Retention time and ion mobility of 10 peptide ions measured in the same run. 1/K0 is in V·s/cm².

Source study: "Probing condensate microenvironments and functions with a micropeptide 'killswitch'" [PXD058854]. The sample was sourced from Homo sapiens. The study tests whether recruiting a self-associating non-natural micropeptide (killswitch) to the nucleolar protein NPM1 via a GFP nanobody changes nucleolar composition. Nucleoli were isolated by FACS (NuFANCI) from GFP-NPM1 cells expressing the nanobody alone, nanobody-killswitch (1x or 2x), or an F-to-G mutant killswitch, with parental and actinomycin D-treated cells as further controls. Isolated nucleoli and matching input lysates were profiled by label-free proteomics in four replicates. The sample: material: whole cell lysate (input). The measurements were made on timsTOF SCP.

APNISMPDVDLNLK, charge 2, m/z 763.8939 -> 1/K0 1.034, RT 44.6 min
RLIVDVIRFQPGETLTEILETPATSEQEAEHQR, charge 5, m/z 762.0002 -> 1/K0 1.011, RT 56.4 min
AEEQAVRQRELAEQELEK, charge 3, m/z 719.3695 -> 1/K0 0.942, RT 20.9 min
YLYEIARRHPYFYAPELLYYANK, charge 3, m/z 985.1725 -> 1/K0 1.097, RT 46.2 min
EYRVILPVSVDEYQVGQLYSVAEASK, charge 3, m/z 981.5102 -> 1/K0 1.051, RT 53.0 min
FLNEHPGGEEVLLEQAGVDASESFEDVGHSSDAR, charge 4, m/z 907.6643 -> 1/K0 1.124, RT 47.8 min
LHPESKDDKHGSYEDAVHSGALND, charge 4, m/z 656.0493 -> 1/K0 0.884, RT 16.9 min
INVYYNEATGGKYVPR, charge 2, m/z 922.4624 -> 1/K0 1.161, RT 28.9 min
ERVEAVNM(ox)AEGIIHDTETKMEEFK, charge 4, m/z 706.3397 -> 1/K0 0.926, RT 45.1 min
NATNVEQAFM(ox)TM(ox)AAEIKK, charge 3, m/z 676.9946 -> 1/K0 0.905, RT 52.3 min